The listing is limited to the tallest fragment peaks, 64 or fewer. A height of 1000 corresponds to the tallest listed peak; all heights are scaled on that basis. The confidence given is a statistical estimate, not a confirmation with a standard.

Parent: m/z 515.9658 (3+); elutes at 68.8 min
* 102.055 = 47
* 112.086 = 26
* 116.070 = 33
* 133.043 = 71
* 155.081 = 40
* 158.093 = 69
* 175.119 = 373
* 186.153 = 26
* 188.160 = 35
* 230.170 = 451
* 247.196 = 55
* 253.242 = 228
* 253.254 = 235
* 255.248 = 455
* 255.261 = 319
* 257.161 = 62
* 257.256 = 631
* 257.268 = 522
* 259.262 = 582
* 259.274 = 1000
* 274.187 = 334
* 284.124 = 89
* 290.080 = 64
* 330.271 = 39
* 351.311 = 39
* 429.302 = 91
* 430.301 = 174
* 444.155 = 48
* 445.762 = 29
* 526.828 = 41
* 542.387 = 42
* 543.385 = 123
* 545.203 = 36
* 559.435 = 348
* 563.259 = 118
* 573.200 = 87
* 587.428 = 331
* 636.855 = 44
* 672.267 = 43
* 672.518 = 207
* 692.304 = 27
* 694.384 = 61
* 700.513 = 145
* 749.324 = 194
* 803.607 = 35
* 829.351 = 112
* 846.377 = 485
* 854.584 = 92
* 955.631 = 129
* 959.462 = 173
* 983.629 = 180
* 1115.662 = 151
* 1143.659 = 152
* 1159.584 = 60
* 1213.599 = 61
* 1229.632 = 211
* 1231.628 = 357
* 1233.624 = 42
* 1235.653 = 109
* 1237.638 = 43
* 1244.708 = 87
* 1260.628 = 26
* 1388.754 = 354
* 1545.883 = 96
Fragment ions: imm E = 102.055 | imm R-NH3 = 112.086 | imm C(cam) = 133.043 | y1-NH3+ = 158.093 | y1+ = 175.119 | cleaved tag = 230.170 | y2-NH3+ = 257.161 | y2+ = 274.187 | int PGE = 284.124 | int PGEC(cam) = 444.155 | a1+ = 559.435 | y4+ = 563.259 | int PGEC(cam)E = 573.200 | b1+ = 587.428 | b7++ = 636.855 | int PGEC(cam)EV = 672.267 | a2+ = 672.518 | y5+ = 692.304 | b2+ = 700.513 | y6+ = 749.324 | y7-NH3+ = 829.351 | y7+ = 846.377 | b4+ = 854.584 | a5+ = 955.631 | y8+ = 959.462 | b5+ = 983.629 | a6+ = 1115.662 | b6+ = 1143.659 | precursor+ = 1545.883
ID: (tmt)-K(tmt)LPGEC(cam)EVR
Estimated probability: 99%
Other contenders: -
Modifications: a TMT 6/10/11-plex tag on the N-terminus, a TMT 6/10/11-plex tag on K1 and carbamidomethylation on C6
Molecular formula: C61[13C]8H118N16[15N]2O19S
Monoisotopic mass: 1544.8750 Da
Error: +0.3 ppm
Protein match: Vitellogenin (MGAL_10B083961, A0A8B6F3S5)
Taxon: Mytilus galloprovincialis
Cleavage: one end was not made by the enzyme

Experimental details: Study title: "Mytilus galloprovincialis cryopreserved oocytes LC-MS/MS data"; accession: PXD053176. Sample from Mytilus galloprovincialis. Recorded for this sample: material: oocytes; multiplexed conditions: seawater control, DMSO 1.5 M, ethylene glycol 1.5 M, each cryoprotectant with flash freezing or monitored slow freezing; fraction: 4. The digestion used trypsin. MS used: LTQ Orbitrap Elite.